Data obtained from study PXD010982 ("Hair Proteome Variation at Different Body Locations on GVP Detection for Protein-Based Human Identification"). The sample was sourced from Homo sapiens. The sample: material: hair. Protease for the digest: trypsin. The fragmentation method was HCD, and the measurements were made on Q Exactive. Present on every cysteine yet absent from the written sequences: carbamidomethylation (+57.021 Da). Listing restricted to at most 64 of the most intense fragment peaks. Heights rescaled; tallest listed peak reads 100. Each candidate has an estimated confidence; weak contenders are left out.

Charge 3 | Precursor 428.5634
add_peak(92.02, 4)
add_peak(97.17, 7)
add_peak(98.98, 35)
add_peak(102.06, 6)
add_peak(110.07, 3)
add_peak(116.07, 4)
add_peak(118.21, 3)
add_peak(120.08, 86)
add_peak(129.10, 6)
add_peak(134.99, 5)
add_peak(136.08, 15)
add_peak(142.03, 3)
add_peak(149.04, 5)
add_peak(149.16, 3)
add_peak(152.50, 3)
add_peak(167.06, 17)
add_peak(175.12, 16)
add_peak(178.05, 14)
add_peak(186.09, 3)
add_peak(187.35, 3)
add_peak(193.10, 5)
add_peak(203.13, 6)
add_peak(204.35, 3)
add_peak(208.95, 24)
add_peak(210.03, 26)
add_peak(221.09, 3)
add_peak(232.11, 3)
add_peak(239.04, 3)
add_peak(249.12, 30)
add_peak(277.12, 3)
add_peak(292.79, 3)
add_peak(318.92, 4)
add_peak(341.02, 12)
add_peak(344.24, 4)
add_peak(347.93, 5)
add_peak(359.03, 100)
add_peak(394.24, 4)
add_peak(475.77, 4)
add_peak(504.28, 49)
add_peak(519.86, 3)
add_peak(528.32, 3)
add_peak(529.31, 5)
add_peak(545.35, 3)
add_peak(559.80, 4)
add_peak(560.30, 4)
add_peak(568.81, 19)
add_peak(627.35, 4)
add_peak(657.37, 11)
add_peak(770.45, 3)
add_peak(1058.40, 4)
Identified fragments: y1+ at 175.12; y4+ at 545.35; y6++ at 394.24; y7++ at 475.77; y8++ at 504.28; y9++ at 568.81; b2+ at 277.12; y4-NH3+ at 528.32; y5-NH3+ at 657.37; y6-NH3+ at 770.45; y9-H2O++ at 559.80; a2+ at 249.12; int. GY-CO at 193.10; int. GY at 221.09; imm E at 102.06; imm F at 120.08; imm Y at 136.08; y9-H2O++ iso1 at 560.30
ID: FEGYIETLRR 99%
Mods: none | Mass error: +1.1 ppm | Share of listed intensity explained: 45% | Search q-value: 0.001